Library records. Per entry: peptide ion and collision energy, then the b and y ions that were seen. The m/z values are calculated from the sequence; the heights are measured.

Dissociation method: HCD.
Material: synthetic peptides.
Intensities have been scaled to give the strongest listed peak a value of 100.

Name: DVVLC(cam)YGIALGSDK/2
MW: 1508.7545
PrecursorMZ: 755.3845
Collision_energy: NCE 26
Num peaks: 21
147.113 5 y1
215.103 65 b2
262.140 2 y2
314.171 83 b3
406.193 32 y4
427.255 19 b4
519.277 20 y5
542.261 18 y10²⁺
587.286 5 b5
590.314 30 y6
598.803 17 y11²⁺
648.337 8 y12²⁺
703.398 5 y7
750.349 3 b6
760.420 60 y8
807.371 4 b7
923.483 78 y9
991.492 4 b9
1083.514 100 y10
1196.598 68 y11
1295.666 18 y12

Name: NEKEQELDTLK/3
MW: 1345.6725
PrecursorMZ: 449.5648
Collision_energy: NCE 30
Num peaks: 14
147.113 52 y1
260.197 27 y2
295.181 5 y5²⁺
361.245 42 y3
372.188 15 b3
476.271 100 y4
501.230 10 b4
552.301 3 y9²⁺
589.356 71 y5
629.289 6 b5
718.398 30 y6
758.332 7 b6
846.457 3 y7
975.499 3 y8

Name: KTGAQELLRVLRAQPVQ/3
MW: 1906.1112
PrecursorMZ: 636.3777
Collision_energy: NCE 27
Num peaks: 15
147.076 15 y1
230.150 5 b2
343.198 4 y3
499.293 1 b9²⁺
615.310 2 b6
646.912 6 y11²⁺
711.433 2 y12²⁺
718.938 2 b13²⁺
775.462 6 y13²⁺
782.968 3 b14²⁺
810.981 3 y14²⁺
811.478 3 y7
839.492 55 y15²⁺
881.028 19 b16²⁺
890.015 100 y16²⁺

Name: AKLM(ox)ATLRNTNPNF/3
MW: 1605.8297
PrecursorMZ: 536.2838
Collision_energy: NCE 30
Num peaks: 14
166.086 17 y1
200.139 8 b2
280.129 3 y2
313.223 3 b3
377.182 7 y3
451.268 2 b8²⁺
460.259 2 b4
508.289 3 b9²⁺
531.296 2 b5
558.813 15 b10²⁺
615.835 100 b11²⁺
632.344 2 b6
664.361 4 b12²⁺
721.383 13 b13²⁺

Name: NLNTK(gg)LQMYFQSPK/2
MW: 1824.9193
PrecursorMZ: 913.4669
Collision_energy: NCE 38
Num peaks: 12
147.113 27 y1
228.134 66 b2
244.166 100 y2
331.198 80 y3
342.177 20 b3
443.225 13 b4
459.256 22 y4
606.325 42 y5
769.388 38 y6
900.428 37 y7
1028.487 33 y8
1141.571 46 y9

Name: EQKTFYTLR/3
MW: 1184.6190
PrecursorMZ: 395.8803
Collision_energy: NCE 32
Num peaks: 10
175.119 54 y1
195.129 2 y3²⁺
288.203 35 y2
386.203 1 b3
389.251 100 y3
487.251 2 b4
552.314 44 y4
634.320 1 b5
699.382 9 y5
800.430 8 y6

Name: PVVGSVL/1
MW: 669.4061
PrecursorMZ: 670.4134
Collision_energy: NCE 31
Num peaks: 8
197.128 100 b2
231.170 8 y2
296.197 52 b3
353.218 30 b4
375.224 4 y4
440.250 50 b5
474.292 23 y5
539.319 18 b6

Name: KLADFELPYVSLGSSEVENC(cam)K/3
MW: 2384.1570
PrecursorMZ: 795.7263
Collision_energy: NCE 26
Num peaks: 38
147.113 9 y1
242.186 2 b2
307.143 8 y2
409.226 2 b7²⁺
421.186 21 y3
428.250 2 b4
457.753 18 b8²⁺
476.706 1 y8²⁺
505.216 2 y9²⁺
539.284 6 b9²⁺
550.229 22 y4
561.758 3 y10²⁺
575.319 5 b5
588.819 7 b10²⁺
605.274 5 y11²⁺
632.335 14 b11²⁺
649.297 23 y5
654.809 2 y12²⁺
688.877 2 b12²⁺
704.361 9 b6
717.387 6 b13²⁺
778.340 14 y6
784.867 4 y14²⁺
804.419 1 b15²⁺
817.445 61 b7
865.372 22 y7
868.941 3 b16²⁺
914.498 4 b8
952.404 30 y8
1009.425 100 y9
1077.562 41 b9
1120.033 5 b20²⁺
1122.510 11 y10
1176.630 22 b10
1209.542 26 y11
1263.662 16 b11
1308.610 2 y12
1376.746 3 b12

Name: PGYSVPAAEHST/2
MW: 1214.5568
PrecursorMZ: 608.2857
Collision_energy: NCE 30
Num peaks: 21
120.066 3 y1
155.081 28 b2
207.098 2 y2
318.145 26 b3
344.156 17 y3
356.667 2 y7²⁺
405.177 22 b4
473.199 4 y4
504.245 16 b5
505.241 11 b10²⁺
544.236 5 y5
548.757 6 b11²⁺
615.273 4 y6
712.326 100 y7
743.372 1 b8
811.394 8 y8
872.415 4 b9
898.427 13 y9
1009.474 2 b10
1061.490 7 y10
1118.511 11 y11

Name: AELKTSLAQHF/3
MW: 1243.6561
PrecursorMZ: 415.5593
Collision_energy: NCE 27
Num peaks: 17
166.086 32 y1
201.087 59 b2
251.624 8 y4²⁺
303.145 88 y2
308.166 4 y5²⁺
314.171 4 b3
431.204 16 y3
502.241 84 y4
522.795 56 y9²⁺
543.314 5 b5
587.317 28 y10²⁺
615.325 15 y5
630.346 35 b6
702.357 33 y6
743.430 10 b7
803.405 100 y7
931.500 8 y8

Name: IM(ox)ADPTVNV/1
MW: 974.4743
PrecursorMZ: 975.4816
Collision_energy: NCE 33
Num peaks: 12
232.129 20 y2
261.127 67 b2
331.198 15 y3
332.164 28 b3
432.245 2 y4
447.191 100 b4
529.298 89 y5
544.244 4 b5
644.325 4 y6
645.291 18 b6
744.360 24 b7
858.403 3 b8

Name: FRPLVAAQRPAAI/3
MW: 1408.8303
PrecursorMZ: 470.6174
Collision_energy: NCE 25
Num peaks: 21
132.102 20 y1
203.139 7 y2
304.177 3 b2
307.195 7 b5²⁺
328.198 2 y6²⁺
342.713 13 b6²⁺
363.716 3 y7²⁺
371.229 6 y4
378.232 5 b7²⁺
399.235 3 y8²⁺
514.314 20 b4
520.312 16 b9²⁺
527.330 9 y5
604.357 28 b11²⁺
613.382 30 b5
639.875 100 b12²⁺
655.389 27 y6
684.419 21 b6
726.426 20 y7
755.456 3 b7
797.463 14 y8

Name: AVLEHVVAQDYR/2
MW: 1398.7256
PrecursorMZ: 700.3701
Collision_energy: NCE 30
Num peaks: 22
171.113 18 b2
284.197 15 b3
338.182 100 y2
413.239 5 b4
453.209 4 y3
494.254 39 y8²⁺
550.298 28 b5
558.775 11 y9²⁺
581.268 7 y4
615.317 24 y10²⁺
649.367 27 b6
652.305 25 y5
664.852 5 y11²⁺
748.435 10 b7
751.373 50 y6
819.472 4 b8
850.442 32 y7
947.531 1 b9
987.501 22 y8
1062.558 13 b10
1116.543 10 y9
1229.627 5 y10